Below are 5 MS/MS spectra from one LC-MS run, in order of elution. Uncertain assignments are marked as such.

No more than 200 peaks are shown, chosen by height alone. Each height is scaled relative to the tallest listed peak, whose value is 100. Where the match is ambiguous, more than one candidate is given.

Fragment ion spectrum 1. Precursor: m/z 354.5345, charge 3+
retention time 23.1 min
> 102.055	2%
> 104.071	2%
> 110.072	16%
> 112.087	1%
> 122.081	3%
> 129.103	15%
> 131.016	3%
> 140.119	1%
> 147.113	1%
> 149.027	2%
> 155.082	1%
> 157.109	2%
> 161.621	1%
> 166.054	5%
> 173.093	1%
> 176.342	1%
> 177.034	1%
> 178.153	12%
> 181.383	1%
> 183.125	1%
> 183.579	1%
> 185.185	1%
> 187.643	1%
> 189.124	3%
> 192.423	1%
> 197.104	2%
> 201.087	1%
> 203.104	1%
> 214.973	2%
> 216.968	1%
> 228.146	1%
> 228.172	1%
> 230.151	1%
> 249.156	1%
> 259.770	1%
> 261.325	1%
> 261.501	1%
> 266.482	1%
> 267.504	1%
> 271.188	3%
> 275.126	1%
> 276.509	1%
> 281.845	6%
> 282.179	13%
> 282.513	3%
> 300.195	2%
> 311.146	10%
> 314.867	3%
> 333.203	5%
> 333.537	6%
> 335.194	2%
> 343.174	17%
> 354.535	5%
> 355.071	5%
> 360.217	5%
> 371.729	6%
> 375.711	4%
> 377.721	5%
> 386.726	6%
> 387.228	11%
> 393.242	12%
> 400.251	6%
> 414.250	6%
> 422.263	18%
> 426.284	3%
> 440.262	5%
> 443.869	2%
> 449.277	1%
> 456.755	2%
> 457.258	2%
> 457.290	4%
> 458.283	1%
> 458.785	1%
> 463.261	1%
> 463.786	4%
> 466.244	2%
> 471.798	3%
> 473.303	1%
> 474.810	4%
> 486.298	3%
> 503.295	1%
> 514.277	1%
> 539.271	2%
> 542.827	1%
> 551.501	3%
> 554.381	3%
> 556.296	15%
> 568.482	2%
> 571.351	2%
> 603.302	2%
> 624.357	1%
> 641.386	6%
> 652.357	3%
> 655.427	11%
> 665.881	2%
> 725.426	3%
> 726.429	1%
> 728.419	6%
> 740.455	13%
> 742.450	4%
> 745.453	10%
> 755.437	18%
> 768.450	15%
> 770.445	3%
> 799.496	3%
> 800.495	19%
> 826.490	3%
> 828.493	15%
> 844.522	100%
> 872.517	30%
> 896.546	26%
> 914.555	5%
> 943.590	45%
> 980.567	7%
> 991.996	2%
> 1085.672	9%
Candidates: {"RADGRIVKM[Oxidation]": 0.90}
PTMs: oxidation on M9; Chemical formula: C43H80N16O13S; Backbone bonds with an ion: 6 of 8; Protein: 26S proteasome non-ATPase regulatory subunit 12 (PSMD12, O00232); Precursor neutral mass: 1060.582 Da
Fragment annotation:
102.06	y1-CH4SO
112.09	imm R-NH3
166.05	y1
228.15	b2
230.15	y2-CH4SO
333.20	precursor-CH4SO^3
333.54	precursor-CH4SO^3 iso1
335.19	b6^2
343.17	b3
354.54	precursor^3
360.22	y6^2
440.26	b8-NH3^2
539.27	b5-NH3
556.30	b5
652.36	b6-NH3
655.43	y6-CH4SO
740.46	a7
768.45	b7
896.55	b8

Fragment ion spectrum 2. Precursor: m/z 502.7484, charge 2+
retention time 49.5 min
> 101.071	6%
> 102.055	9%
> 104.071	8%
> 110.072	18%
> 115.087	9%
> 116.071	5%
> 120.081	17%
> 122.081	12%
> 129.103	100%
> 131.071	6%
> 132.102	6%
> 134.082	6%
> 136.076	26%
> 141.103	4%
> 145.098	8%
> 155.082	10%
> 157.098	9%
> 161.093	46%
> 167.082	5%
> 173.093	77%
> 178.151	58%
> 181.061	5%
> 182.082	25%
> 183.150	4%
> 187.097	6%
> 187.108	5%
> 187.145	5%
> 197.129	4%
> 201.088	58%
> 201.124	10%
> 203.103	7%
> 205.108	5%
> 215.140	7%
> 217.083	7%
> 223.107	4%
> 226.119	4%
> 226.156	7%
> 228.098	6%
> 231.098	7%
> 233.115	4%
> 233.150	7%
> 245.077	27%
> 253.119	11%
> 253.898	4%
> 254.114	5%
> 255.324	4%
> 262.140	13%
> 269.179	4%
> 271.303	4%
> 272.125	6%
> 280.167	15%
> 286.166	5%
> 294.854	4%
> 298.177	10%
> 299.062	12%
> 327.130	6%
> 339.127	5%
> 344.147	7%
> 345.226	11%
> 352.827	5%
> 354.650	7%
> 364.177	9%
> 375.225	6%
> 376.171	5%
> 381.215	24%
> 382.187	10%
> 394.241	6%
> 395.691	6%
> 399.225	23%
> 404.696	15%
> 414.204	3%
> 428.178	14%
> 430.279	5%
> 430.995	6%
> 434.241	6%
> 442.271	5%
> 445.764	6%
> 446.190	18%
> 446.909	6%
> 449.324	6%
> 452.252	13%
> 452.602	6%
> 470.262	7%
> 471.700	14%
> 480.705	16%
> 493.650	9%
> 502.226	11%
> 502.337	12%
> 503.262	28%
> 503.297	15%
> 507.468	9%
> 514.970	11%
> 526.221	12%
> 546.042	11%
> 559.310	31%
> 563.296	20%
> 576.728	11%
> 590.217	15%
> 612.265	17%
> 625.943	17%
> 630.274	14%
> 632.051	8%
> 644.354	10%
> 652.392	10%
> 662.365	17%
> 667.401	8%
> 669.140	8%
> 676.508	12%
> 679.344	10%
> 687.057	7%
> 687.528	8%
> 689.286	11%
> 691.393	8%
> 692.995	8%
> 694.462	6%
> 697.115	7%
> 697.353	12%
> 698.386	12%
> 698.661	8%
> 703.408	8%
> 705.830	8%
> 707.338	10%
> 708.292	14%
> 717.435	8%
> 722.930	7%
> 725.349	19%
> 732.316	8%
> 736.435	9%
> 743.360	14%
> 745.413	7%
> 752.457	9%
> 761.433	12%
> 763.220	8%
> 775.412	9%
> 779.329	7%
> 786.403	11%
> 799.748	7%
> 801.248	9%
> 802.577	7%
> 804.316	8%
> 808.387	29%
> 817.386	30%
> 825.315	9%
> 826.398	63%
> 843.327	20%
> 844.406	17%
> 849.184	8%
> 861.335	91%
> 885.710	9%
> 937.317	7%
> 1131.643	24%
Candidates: {"AESGTPSLTAA": 0.95}
PTMs: none; Chemical formula: C41H69N11O18; Backbone bonds with an ion: 5 of 10; Protein: Cullin-9 (CUL9, Q8IWT3); Precursor neutral mass: 1003.482 Da
Fragment annotation:
102.06	imm E
161.09	y2
173.09	a2
201.09	b2
262.14	y3
280.17	int(PSL-H2O)
298.18	int(PSL)
327.13	b4-H2O
375.23	y4
399.23	int(TPSL)
428.18	b5-H2O
446.19	b5
470.26	int(PSLTA)
559.31	y6
612.27	b7-H2O
630.27	b7
725.35	b8-H2O
743.36	b8
786.40	y9-H2O
826.40	b9-H2O
844.41	b9

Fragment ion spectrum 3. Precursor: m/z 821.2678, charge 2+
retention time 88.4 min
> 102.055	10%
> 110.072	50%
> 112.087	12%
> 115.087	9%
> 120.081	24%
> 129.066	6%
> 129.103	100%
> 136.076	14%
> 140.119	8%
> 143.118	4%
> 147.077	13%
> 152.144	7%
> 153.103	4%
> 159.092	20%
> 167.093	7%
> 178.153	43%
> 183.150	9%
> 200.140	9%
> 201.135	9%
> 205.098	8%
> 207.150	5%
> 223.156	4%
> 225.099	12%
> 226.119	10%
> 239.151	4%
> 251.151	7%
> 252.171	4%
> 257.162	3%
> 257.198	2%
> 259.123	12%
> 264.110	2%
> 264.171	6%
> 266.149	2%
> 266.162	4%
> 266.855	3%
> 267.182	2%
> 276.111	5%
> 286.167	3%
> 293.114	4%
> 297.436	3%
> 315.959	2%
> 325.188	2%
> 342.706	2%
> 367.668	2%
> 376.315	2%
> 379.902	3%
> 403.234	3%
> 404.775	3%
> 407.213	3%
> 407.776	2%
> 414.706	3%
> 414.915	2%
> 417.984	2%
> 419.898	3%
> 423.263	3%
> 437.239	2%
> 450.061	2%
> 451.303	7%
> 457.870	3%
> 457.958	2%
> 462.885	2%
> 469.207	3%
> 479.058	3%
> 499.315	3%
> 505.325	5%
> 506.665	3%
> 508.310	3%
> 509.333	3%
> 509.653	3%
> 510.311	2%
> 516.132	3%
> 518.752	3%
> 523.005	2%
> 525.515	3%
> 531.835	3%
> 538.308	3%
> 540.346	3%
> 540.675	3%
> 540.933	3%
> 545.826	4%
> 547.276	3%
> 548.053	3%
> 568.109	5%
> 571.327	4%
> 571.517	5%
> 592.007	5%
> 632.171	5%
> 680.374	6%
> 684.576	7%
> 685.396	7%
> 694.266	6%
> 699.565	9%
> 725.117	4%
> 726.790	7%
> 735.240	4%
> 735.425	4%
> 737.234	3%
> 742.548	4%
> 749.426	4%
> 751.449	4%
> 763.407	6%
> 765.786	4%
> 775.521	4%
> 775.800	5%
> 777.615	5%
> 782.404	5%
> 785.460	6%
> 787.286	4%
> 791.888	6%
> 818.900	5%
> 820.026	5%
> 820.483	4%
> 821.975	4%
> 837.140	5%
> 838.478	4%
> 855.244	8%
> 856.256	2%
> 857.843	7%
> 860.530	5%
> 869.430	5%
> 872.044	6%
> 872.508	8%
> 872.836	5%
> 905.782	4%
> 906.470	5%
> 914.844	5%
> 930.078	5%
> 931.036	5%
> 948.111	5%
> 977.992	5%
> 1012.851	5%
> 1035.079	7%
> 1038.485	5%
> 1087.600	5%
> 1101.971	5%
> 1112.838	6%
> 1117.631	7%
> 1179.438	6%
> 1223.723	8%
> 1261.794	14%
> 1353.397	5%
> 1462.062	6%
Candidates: not identified
Precursor neutral mass: 1640.521 Da

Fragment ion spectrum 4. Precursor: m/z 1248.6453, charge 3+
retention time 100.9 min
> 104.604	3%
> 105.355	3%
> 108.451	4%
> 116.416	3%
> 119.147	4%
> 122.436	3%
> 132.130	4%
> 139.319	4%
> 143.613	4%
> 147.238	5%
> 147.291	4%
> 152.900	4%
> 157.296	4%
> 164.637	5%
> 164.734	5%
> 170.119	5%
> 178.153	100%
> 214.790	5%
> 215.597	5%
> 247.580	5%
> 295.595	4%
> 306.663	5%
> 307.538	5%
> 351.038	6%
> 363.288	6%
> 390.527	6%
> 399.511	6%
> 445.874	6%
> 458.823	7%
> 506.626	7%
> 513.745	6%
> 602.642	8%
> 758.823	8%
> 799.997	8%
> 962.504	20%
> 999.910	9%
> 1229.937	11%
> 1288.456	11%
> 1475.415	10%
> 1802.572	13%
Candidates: no peptide assigned
Precursor neutral mass: 3742.914 Da

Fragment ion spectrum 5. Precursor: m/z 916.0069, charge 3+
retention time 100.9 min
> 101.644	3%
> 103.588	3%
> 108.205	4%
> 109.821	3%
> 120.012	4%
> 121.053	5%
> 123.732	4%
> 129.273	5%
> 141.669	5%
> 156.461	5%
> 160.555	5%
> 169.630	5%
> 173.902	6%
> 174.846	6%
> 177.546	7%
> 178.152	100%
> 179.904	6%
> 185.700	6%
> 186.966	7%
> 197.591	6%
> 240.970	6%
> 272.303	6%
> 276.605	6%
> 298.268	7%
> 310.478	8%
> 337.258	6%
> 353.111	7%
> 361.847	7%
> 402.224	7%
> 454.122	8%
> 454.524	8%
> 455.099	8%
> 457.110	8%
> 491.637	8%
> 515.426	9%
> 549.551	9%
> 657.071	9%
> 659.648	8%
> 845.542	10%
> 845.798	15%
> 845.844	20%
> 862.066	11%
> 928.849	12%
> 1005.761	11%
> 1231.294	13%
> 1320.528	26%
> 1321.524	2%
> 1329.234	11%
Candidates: unidentified
Precursor neutral mass: 2744.999 Da

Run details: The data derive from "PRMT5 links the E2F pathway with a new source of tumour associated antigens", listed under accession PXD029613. Species of origin: Homo sapiens. Sample details: strain: HCT116; material: colon cancer cells. Note that the peptides were measured with no protease digestion. The mass spectrometer used for acquisition was Orbitrap Fusion Lumos.